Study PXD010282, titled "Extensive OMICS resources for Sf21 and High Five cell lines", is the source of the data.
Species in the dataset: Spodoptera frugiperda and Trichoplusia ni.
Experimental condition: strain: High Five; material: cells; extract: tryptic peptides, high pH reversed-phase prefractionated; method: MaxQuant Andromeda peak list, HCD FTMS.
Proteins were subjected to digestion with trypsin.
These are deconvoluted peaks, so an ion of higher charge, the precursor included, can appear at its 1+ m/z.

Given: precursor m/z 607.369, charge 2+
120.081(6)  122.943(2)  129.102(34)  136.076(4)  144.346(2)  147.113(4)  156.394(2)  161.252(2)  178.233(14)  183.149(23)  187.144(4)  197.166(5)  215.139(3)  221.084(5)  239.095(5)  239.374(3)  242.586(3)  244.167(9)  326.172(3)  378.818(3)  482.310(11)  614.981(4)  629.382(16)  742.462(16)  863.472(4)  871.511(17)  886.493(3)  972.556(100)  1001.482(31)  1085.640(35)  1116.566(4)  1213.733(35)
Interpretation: KITEIFPLPR
Probability: 0.99
Elemental formula: C58H96N14O14
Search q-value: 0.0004
Protein match: ATP-dependent RNA helicase DHX30-like (LOC113499703, A0A7E5W767)
Residues: 90-99
Taxon: Trichoplusia ni
Neutral mass: 1212.723 Da
Stretches of unproven order: P7-R10
Annotated peaks: 120.08 F immonium, 187.14 internal-IT-CO, 215.14 internal-IT, 482.31 y4, 629.38 y5, 742.46 y6, 871.51 y7, 972.56 y8, 1085.64 y9, 1213.73 p